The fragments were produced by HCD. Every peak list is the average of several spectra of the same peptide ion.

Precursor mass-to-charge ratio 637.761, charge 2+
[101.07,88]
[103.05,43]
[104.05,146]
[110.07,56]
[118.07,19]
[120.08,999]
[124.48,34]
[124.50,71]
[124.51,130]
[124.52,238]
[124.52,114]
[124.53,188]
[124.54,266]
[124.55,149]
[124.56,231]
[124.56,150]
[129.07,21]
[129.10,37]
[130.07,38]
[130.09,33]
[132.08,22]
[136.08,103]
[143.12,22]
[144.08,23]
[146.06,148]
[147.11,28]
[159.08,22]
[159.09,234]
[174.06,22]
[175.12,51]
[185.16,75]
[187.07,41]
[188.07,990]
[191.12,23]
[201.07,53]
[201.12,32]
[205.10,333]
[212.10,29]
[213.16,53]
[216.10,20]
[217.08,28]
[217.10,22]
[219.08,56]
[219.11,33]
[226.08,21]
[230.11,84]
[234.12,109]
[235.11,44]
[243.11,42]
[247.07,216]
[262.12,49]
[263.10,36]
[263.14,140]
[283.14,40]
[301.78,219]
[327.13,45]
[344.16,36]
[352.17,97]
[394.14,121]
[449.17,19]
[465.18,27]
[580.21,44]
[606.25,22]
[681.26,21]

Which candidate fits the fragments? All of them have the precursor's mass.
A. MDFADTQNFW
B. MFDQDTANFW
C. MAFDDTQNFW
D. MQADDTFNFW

Choice A (MDFADTQNFW).

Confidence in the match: 99%
Annotation:
immonium Q	101.07
immonium M	104.05
immonium F	120.08
immonium W	159.09
y1	205.10
a2	219.08
b2	247.07
int. TQN	344.16
y2	352.17
b3	394.14
int. DFAD	449.17
b4	465.18
b5	580.21
b6	681.26